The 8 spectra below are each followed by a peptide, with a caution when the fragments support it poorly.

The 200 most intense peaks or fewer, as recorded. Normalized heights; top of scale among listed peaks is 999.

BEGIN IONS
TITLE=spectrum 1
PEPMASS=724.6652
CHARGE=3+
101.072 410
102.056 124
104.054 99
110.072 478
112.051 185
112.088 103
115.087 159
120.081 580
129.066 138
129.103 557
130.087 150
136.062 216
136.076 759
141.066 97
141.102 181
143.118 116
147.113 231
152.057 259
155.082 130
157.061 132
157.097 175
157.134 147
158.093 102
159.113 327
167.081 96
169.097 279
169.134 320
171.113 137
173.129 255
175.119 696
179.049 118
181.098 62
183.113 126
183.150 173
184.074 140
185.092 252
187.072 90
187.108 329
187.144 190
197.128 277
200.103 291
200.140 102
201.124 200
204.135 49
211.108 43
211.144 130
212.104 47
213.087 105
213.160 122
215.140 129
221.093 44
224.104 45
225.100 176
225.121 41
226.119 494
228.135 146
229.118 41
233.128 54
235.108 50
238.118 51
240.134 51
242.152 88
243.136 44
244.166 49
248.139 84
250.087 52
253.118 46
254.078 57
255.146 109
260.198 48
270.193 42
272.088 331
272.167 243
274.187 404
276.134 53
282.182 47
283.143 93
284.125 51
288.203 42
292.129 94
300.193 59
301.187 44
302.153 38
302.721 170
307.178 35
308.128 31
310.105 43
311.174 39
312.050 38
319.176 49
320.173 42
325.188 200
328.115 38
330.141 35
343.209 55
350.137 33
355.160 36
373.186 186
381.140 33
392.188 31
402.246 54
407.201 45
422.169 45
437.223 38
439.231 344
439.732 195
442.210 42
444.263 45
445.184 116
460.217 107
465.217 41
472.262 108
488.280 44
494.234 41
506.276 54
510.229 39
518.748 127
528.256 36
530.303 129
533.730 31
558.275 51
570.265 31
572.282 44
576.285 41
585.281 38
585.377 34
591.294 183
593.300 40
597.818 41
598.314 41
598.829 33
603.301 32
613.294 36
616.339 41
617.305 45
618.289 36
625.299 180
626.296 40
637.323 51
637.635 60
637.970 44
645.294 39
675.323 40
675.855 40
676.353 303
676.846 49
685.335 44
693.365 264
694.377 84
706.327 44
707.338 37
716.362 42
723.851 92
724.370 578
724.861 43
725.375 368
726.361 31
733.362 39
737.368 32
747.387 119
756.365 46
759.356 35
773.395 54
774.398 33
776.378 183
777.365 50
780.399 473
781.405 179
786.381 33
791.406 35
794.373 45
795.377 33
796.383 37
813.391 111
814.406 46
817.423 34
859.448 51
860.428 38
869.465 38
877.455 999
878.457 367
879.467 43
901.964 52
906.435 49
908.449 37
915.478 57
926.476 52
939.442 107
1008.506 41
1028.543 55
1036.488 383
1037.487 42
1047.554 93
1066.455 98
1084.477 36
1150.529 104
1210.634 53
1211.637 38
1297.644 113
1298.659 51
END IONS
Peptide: SS[Phospho]DPALSHSYGLPSYQNLR (55%); alternatively S[Phospho]SDPALSHSYGLPSYQNLR (40%)
Ions assigned for the leading candidate: y7 at 877.455; immonium Y at 136.076; y1 at 175.119; immonium H at 110.072; y6 at 780.399; immonium Q at 101.072; y7 iso1 at 878.457; y7^2 at 439.231; b3-H3PO4 at 272.088; y5-NH3 at 676.353; y5 at 693.365; y7^2 iso1 at 439.732; y6 iso1 at 781.405; b2-H3PO4 at 157.061; y4 at 530.303; internal HSYG at 445.184; y11 at 1297.644; immonium R-NH3 at 112.088; y1-NH3 at 158.093; y9 at 1047.554; internal PALSH at 506.276; y3 at 402.246; y10 at 1210.634; y16^2 at 901.964; internal DPA at 284.125; y7-H2O at 859.448; b8-H3PO4 at 777.365; internal PAL at 282.182; y7 iso2 at 879.467; y2-H2O at 270.193; y2 at 288.203; internal PALSHS at 593.300; y10 iso1 at 1211.637; y7-NH3 at 860.428; b11-H3PO4 at 1084.477

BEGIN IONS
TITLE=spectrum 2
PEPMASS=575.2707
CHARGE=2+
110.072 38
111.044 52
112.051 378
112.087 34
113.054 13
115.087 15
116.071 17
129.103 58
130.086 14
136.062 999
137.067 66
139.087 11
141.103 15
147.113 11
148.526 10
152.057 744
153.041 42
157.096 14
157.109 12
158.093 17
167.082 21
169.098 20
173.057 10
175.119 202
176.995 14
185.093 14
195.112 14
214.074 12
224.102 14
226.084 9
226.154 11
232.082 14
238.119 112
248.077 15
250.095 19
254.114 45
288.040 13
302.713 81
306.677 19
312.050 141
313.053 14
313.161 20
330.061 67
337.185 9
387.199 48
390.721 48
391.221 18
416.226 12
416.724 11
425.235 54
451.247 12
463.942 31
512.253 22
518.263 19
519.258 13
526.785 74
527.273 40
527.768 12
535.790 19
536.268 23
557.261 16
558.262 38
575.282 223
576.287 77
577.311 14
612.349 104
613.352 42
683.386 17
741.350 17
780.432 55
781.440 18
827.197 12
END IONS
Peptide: T[Phospho]TSPAPKPDR (40%); alternatively TT[Phospho]SPAPKPDR (25%); alternatively TTS[Phospho]PAPKPDR (25%)
Ions assigned for the leading candidate: y1 at 175.119; y5 at 612.349; y7 at 780.432; y8-H2O^2 at 425.235; y7^2 at 390.721; y3 at 387.199; y5 iso1 at 613.352; immonium R-NH3 at 112.087; y5^2 at 306.677; y7^2 iso1 at 391.221; y7 iso1 at 781.440; y1-NH3 at 158.093; y6 at 683.386; b2-H3PO4 at 185.093; y1-H2O at 157.109

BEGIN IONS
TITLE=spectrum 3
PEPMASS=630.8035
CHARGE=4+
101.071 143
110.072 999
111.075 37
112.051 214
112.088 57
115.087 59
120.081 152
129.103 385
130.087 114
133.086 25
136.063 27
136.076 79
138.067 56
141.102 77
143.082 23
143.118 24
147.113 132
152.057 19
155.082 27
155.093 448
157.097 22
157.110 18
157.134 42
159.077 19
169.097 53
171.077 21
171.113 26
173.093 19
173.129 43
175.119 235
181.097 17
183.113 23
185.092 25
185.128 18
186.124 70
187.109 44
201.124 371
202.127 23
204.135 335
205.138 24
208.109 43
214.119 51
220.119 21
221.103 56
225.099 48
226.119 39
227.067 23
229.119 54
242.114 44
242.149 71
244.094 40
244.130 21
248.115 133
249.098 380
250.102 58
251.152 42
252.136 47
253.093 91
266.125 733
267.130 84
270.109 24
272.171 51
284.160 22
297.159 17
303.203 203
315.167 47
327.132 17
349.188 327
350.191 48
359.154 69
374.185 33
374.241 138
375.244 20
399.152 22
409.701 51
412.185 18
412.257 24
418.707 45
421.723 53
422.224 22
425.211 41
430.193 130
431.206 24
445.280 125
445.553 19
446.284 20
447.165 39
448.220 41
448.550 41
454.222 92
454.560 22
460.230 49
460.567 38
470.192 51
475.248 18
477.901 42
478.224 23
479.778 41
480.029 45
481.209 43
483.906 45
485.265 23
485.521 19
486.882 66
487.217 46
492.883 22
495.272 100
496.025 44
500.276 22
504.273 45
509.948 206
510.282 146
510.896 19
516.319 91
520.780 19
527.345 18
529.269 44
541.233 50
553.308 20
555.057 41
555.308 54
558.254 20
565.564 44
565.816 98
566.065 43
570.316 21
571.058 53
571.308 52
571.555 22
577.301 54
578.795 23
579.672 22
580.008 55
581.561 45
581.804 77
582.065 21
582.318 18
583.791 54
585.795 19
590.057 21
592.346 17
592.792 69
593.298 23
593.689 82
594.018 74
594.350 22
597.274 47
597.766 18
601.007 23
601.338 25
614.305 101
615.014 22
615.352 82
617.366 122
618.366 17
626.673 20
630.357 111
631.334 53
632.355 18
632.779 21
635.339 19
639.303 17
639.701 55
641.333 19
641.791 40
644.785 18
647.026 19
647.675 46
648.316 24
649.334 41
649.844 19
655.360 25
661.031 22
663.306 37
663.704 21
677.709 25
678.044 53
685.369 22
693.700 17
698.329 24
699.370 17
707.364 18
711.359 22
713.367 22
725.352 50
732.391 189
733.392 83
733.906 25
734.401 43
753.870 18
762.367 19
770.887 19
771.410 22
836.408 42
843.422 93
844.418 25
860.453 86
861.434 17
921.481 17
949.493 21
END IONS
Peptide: HQPPAT[Phospho]PGREHTSALQDTAAAVGK (90%)
Mass error: -2.7 ppm
Ions assigned: immonium H at 110.072; b2 at 266.125; y1-H2O at 129.103; b2-NH3 at 249.098; y2 at 204.135; y3 at 303.203; y8 at 732.391; immonium Q at 101.071; y4 at 374.241; b2-H2O at 248.115; y1 at 147.113; b11^3 at 430.193; y5 at 445.280; y7 at 617.366; y1-NH3 at 130.087; b6-H3PO4 at 614.305; y9-NH3 at 843.422; y6 at 516.319; y9 at 860.453; b2 iso1 at 267.130; y8 iso1 at 733.392; internal PA-CO at 141.102; internal LQ at 242.149; y2-H2O at 186.124; internal AA-CO at 115.087; b2-NH3 iso1 at 250.102; immonium R-NH3 at 112.088; internal PA at 169.097; y9-H2O^2 at 421.723; internal AAA at 214.119; b14-H3PO4^2 at 725.352; b4 at 460.230; internal TAAA at 315.167; y2-NH3 at 187.109; y8 iso2 at 734.401; internal AL-CO at 157.134; internal QD at 244.094; internal QP at 226.119; internal PPAT[Phospho] at 447.165; immonium H iso1 at 111.075; internal PG at 155.082; internal AV at 171.113; y9-NH3 iso1 at 844.418; y2 iso1 at 205.138; internal AV-CO at 143.118; internal AA at 143.082; b7-H3PO4 at 711.359; internal VG at 157.097; b13^3 at 492.883; y14^2 at 685.369; y9-H2O^2 iso1 at 422.224; internal TAA at 244.130; y4 iso1 at 375.244; y5 iso1 at 446.284; internal SA at 159.077; internal TA at 173.093; b11^2 at 644.785; internal AL at 185.128; y7 iso1 at 618.366

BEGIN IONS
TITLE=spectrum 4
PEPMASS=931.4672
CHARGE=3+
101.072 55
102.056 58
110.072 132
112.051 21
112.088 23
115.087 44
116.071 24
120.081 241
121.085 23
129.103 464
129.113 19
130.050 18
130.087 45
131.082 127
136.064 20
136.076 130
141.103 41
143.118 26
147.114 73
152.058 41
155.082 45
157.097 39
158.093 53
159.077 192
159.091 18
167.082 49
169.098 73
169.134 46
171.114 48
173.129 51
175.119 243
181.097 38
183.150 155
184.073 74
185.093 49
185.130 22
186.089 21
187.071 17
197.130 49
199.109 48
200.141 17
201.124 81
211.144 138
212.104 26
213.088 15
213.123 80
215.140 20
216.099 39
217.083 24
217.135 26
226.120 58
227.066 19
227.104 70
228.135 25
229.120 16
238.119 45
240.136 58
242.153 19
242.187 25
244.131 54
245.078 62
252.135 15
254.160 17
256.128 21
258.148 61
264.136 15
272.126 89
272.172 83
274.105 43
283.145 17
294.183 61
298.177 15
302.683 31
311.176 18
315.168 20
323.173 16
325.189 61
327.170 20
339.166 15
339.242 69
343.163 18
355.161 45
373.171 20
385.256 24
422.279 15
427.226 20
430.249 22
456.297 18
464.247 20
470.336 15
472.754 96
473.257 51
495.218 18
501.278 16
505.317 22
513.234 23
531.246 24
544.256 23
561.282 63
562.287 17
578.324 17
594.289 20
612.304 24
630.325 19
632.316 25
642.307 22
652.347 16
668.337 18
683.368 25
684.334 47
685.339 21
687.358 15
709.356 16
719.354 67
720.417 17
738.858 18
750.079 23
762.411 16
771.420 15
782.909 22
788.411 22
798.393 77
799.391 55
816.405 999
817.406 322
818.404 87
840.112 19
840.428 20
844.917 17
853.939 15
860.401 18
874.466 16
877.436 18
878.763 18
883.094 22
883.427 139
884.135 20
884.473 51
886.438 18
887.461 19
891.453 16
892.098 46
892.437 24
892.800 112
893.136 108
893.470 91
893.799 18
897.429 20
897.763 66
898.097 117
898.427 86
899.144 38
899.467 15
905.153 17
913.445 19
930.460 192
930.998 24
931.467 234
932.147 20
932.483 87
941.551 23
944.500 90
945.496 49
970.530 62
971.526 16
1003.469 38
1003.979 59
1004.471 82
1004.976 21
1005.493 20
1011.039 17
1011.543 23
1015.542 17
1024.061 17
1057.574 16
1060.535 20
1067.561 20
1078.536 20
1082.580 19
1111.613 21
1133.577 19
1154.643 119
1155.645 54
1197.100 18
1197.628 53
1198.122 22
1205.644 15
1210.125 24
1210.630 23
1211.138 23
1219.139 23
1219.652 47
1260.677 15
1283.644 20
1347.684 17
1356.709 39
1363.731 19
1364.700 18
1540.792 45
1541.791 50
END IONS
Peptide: SAVGDTVIARPTGMTT[Phospho]PLKPSAPAMSR (55%); alternatively SAVGDTVIARPTGMT[Phospho]TPLKPSAPAMSR (30%)
Ions assigned for the leading candidate: y8 at 816.405; y8 iso1 at 817.406; y1 at 175.119; p^3 at 931.467; b2 at 159.077; a2 at 131.082; y11 at 1154.643; y9^2 at 472.754; y9 at 944.500; internal VGD at 272.126; y8 iso2 at 818.404; y8-H2O at 798.393; internal PLK at 339.242; y7 at 719.354; y5 at 561.282; b10 at 970.530; b3 at 258.148; b3-H2O at 240.136; y8-H2O iso1 at 799.391; y11 iso1 at 1155.645; y1-NH3 at 158.093; y9^2 iso1 at 473.257; b16-H3PO4 iso1 at 1541.791; y9 iso1 at 945.496; internal PTG-H2O at 238.119; b16-H3PO4 at 1540.792; internal GDT at 274.105; b14 at 1356.709; y6 at 632.316; internal AVG at 228.135; b6 at 531.246; b7-H2O at 612.304; b6-H2O at 513.234; y5-NH3 at 544.256; y24-H3PO4^2 at 1219.139; immonium R-NH3 at 112.088; internal PTG at 256.128; b22-H3PO4^2 at 1067.561; internal VGDT at 373.171; internal SAPA at 327.170; b4 at 315.168; y9-NH3^2 at 464.247; y21-H3PO4^2 at 1082.580; immonium R at 129.113; y12^2 at 668.337; internal AVGD at 343.163; y5 iso1 at 562.287; b10 iso1 at 971.526; y10 at 1057.574

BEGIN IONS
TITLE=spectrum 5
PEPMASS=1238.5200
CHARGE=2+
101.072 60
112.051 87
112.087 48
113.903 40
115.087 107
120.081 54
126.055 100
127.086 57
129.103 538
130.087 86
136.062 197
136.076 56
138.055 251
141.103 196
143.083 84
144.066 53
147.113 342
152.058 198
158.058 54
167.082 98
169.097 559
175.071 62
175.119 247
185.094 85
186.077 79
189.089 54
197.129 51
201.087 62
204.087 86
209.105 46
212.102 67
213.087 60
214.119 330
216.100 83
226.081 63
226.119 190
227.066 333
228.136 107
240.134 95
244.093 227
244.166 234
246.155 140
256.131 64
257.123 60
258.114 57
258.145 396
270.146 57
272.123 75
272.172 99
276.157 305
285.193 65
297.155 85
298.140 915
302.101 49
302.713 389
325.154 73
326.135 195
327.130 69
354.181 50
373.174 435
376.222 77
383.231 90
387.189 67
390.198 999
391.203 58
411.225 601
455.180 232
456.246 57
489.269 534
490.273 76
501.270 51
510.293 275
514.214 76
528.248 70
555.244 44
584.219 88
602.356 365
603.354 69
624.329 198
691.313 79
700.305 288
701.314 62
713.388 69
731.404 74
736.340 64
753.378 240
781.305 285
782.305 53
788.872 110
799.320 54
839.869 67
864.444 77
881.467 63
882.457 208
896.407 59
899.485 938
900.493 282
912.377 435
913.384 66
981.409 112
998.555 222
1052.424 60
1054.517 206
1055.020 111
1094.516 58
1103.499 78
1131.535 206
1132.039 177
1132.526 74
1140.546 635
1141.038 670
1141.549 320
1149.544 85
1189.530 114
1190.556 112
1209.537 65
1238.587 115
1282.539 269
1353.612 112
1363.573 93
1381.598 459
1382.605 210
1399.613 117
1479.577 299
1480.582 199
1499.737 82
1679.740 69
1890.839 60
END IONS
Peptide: GDSS[Phospho]AGSRPDSAT[Phospho]EVPAELVNEK (35%); alternatively GDS[Phospho]SAGSRPDSAT[Phospho]EVPAELVNEK (20%); alternatively GDSS[Phospho]AGSRPDS[Phospho]ATEVPAELVNEK (20%); alternatively GDS[Phospho]SAGSRPDS[Phospho]ATEVPAELVNEK (15%)
Ions assigned for the leading candidate: y3 at 390.198; y8 at 899.485; internal PAE at 298.140; internal PAEL at 411.225; y1-H2O at 129.103; y4 at 489.269; y3-NH3 at 373.174; b10-H3PO4 at 912.377; y2-H2O at 258.145; y5 at 602.356; y1 at 147.113; y2 at 276.157; b15-H3PO4 at 1479.577; b8-H3PO4 at 700.305; y8 iso1 at 900.493; internal PAELV at 510.293; y9 at 998.555; y8-NH3 at 882.457; b15-H3PO4 iso1 at 1480.582; p-H3PO4^2 at 1189.530; y1-NH3 at 130.087; internal AGS at 216.100; y21-H3PO4^2 at 1103.499; y4 iso1 at 490.273; y6 at 731.404; y5 iso1 at 603.354; y6-H2O at 713.388; b10-H3PO4 iso1 at 913.384; y8-H2O at 881.467; b8-H3PO4 iso1 at 701.314; y3 iso1 at 391.203; internal ELVN at 456.246; immonium R-NH3 at 112.087

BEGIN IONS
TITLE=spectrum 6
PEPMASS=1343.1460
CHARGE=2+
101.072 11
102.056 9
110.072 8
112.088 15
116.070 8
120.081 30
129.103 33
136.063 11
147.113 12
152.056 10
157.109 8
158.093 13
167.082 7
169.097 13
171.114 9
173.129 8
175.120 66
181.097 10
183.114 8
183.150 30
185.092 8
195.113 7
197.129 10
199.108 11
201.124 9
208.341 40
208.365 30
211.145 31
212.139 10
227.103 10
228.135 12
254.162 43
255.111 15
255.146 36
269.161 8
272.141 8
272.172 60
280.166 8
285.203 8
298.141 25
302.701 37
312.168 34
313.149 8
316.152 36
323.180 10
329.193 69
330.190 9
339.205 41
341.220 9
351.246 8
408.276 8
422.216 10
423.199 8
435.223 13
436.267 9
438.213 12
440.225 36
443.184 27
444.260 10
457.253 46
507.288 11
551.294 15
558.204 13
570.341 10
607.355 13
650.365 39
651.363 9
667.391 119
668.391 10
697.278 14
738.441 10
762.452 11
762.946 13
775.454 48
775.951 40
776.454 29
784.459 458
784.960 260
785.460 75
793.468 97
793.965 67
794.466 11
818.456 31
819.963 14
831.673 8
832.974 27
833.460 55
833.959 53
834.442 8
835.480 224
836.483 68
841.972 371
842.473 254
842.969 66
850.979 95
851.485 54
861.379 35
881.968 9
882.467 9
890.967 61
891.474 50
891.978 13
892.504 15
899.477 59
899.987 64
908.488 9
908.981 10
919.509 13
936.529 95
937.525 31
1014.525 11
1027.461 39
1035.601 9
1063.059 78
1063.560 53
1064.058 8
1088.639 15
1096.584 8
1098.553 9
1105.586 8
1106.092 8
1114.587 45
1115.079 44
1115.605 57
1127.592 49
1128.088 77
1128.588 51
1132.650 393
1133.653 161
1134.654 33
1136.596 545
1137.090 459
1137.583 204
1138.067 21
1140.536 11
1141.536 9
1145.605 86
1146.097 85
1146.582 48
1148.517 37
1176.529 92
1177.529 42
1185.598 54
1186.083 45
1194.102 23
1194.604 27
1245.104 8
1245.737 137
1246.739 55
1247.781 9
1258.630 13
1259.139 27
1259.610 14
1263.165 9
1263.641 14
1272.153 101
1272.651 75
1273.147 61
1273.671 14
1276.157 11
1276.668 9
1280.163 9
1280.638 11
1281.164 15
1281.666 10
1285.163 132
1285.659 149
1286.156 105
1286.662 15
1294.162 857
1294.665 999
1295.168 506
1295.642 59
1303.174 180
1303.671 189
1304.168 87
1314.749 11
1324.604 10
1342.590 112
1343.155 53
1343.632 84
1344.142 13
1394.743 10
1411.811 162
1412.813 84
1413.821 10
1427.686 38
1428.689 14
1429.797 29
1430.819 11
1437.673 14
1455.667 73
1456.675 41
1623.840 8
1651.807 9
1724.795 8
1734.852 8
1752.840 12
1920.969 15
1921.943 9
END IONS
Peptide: VTDFPTEDDRPS[Phospho]LPVTPAPIQGPR (99%)
Mass error: -2.7 ppm
Ions assigned: p-H3PO4^2 iso1 at 1294.665; p-H3PO4^2 at 1294.162; y21-H3PO4^2 at 1136.596; p-H3PO4^2 iso2 at 1295.168; y21-H3PO4^2 iso1 at 1137.090; y15-H3PO4^2 at 784.459; y11 at 1132.650; y16-H3PO4^2 at 841.972; y15-H3PO4^2 iso1 at 784.960; y16-H3PO4^2 iso1 at 842.473; y8 at 835.480; y21-H3PO4^2 iso2 at 1137.583; y14-H3PO4 at 1411.811; y11 iso1 at 1133.653; y12 at 1245.737; y6 at 667.391; y9 at 936.529; b10 at 1176.529; y14-H3PO4 iso1 at 1412.813; y20-H3PO4^2 at 1063.059; y15-H3PO4^2 iso2 at 785.460; b13-H3PO4 at 1455.667; y3 at 329.193; y8 iso1 at 836.483; y16-H3PO4^2 iso2 at 842.969; y1 at 175.120; y16^2 at 890.967; y2 at 272.172; y17-H3PO4^2 at 899.477; y15^2 at 833.460; y12 iso1 at 1246.739; y21^2 at 1185.598; y15^2 iso1 at 833.959; p^2 at 1343.155; y20-H3PO4^2 iso1 at 1063.560; y16^2 iso1 at 891.474; y4 at 457.253; y2-H2O at 254.162; b10 iso1 at 1177.529; b13-H3PO4 iso1 at 1456.675; internal PIQ at 339.205; y6-NH3 at 650.365; y4-NH3 at 440.225; b3 at 316.152; y2-NH3 at 255.146; y3-NH3 at 312.168; y11 iso2 at 1134.654; y8-NH3 at 818.456; internal LP at 211.145; y9 iso1 at 937.525; immonium F at 120.081; internal LP-CO at 183.150; y22-H3PO4^2 iso1 at 1194.604; b3-H2O at 298.141; y22-H3PO4^2 at 1194.102; immonium R-NH3 at 112.088; y9-NH3 at 919.509; internal PTEDD at 558.204; internal PA at 169.097; y1-NH3 at 158.093; y16^2 iso2 at 891.978; b16-H3PO4 at 1752.840; y13-H3PO4 at 1314.749; y19-H3PO4^2 at 1014.525; immonium Q at 101.072; internal PT at 199.108; y5 at 570.341; internal PV at 197.129; y13-H2O at 1394.743; y14-H3PO4 iso2 at 1413.821; y6 iso1 at 668.391; internal PT-H2O at 181.097; y10 at 1035.601; b2 at 201.124; y6-NH3 iso1 at 651.363; internal PT-CO at 171.114; immonium E at 102.056; y16-H2O^2 at 881.968; b15-H3PO4 at 1651.807; y16-H2O^2 iso1 at 882.467; y1-H2O at 157.109; b2-H2O at 183.114; a2 at 173.129; y20-H3PO4^2 iso2 at 1064.058

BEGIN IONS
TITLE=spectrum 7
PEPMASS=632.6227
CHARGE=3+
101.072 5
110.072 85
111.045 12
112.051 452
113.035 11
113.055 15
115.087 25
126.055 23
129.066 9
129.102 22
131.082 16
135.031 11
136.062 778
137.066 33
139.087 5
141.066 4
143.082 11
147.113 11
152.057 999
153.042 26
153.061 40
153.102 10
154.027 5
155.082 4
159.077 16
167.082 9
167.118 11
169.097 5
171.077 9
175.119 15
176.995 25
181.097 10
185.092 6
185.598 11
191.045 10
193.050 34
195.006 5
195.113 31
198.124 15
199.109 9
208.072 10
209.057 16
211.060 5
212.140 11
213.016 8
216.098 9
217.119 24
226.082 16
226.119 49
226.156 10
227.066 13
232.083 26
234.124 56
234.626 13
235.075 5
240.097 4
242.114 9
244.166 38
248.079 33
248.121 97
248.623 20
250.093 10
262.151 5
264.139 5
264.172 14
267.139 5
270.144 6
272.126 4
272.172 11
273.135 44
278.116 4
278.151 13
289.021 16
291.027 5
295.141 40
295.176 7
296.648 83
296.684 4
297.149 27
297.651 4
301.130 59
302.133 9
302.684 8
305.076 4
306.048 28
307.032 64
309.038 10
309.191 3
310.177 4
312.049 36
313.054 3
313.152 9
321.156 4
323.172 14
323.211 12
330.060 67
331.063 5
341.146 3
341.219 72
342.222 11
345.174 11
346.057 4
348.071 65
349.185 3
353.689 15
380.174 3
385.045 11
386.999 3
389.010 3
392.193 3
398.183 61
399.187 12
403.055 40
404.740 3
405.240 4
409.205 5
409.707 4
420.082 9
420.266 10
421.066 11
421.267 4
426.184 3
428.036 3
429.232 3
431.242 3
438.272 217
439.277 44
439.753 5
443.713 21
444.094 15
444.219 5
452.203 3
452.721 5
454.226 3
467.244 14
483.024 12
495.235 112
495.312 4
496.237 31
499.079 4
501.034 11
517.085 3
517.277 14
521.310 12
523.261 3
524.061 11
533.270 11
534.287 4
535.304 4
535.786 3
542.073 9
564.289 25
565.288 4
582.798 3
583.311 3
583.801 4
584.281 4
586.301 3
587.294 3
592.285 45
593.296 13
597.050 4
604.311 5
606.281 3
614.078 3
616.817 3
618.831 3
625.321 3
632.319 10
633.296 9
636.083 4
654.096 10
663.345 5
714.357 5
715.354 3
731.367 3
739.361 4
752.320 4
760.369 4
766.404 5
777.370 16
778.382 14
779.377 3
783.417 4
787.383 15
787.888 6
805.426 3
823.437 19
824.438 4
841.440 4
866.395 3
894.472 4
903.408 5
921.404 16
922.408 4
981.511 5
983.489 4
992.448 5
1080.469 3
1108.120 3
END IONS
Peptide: HYPPPPQSAGSSAT[Phospho]PPPK (65%); alternatively HYPPPPQSAGSS[Phospho]ATPPPK (10%); alternatively HYPPPPQSAGS[Phospho]SATPPPK (10%); alternatively HYPPPPQS[Phospho]AGSSATPPPK (5%)
Ions assigned for the leading candidate: y4 at 438.272; b4 at 495.235; b4^2 at 248.121; immonium H at 110.072; b5^2 at 296.648; y3 at 341.219; b3 at 398.183; b2 at 301.130; b5 at 592.285; a2 at 273.135; y4 iso1 at 439.277; internal PQS-H2O at 295.141; y2 at 244.166; b4 iso1 at 496.237; b5^2 iso1 at 297.149; y1-H2O at 129.102; b8-H2O^2 at 443.713; b4^2 iso1 at 248.623; y9-H3PO4 at 823.437; y9 at 921.404; a4 at 467.244; internal PPPPQ at 517.277; internal PPQ at 323.172; b3 iso1 at 399.187; y5-H3PO4 at 521.310; y3-H2O at 323.211; b6^2 at 345.174; y1 at 147.113; y3 iso1 at 342.222; y2-H2O at 226.156; internal SAG at 216.098; b2 iso1 at 302.133; internal PQS at 313.152; b8^2 at 452.721; immonium Q at 101.072; b7^2 at 409.205; y10 at 992.448; internal PPPPQS at 604.311; y8-H3PO4 at 766.404; b8-H2O^2 iso1 at 444.219; y9-H3PO4 iso1 at 824.438; y9 iso1 at 922.408; b5^2 iso2 at 297.651; y10-H3PO4 at 894.472; b7^2 iso1 at 409.707; y9-H2O^2 at 452.203; b3-H2O at 380.174

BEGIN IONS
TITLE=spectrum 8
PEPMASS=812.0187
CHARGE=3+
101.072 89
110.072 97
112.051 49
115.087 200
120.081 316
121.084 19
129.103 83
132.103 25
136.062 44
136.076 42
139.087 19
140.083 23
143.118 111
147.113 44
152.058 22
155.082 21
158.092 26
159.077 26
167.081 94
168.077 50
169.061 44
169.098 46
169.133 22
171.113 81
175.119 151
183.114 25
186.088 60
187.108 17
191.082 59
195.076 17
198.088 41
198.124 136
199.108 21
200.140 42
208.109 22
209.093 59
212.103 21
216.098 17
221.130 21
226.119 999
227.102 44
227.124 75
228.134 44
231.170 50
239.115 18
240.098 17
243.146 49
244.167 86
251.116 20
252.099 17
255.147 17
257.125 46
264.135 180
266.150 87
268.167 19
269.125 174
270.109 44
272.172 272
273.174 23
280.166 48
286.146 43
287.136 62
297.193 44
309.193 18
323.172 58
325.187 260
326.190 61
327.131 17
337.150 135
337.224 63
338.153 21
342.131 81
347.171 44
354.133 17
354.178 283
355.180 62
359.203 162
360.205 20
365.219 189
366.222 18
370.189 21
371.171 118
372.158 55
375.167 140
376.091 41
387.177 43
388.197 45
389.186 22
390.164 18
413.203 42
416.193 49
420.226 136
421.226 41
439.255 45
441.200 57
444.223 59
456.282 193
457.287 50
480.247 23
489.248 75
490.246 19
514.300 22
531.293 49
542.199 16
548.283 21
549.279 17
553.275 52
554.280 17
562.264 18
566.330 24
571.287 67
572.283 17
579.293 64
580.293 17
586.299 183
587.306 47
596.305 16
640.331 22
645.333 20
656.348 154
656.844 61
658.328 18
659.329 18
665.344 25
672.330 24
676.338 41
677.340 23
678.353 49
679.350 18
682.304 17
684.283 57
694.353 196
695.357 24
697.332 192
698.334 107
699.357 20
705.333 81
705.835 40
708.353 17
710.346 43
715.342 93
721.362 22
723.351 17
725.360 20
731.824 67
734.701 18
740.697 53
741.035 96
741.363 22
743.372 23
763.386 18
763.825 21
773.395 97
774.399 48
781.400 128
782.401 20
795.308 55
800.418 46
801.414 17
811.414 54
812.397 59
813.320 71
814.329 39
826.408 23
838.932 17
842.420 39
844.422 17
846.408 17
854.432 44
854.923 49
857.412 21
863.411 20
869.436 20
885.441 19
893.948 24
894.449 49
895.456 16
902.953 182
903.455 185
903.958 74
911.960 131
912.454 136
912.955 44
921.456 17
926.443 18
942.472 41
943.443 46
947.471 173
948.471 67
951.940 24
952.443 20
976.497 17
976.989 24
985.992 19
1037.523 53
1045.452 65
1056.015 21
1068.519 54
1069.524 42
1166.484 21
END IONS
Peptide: QGTFPGNLSRT[Phospho]PSSTAT[Phospho]PDSPR (20%); alternatively QGTFPGNLSRTPSS[Phospho]TAT[Phospho]PDSPR (10%); alternatively QGTFPGNLSRTPS[Phospho]STAT[Phospho]PDSPR (5%); alternatively QGTFPGNLSRT[Phospho]PSS[Phospho]TATPDSPR (5%)
Ions assigned for the leading candidate: immonium F at 120.081; y2 at 272.172; b3-H2O at 269.125; y3 at 359.203; y1 at 175.119; a1 at 101.072; y5 at 571.287; b3 at 287.136; b2 at 186.088; y5-H2O at 553.275; b2-H2O at 168.077; b4-H2O at 416.193; b3-NH3 at 270.109; b2-NH3 at 169.061; y5^2 at 286.146; a2 at 158.092; y18-H3PO4^2 at 951.940; y8-H3PO4 at 826.408; y2 iso1 at 273.174; y7-H3PO4 at 725.360; y3 iso1 at 360.205; y18-H3PO4^2 iso1 at 952.443; immonium F iso1 at 121.084; y2-NH3 at 255.147; y5-H2O iso1 at 554.280

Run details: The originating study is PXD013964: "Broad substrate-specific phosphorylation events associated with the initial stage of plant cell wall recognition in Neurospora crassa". This sample is of Neurospora crassa origin. Peptides were generated by digestion with trypsin. Spectra were acquired on Q Exactive.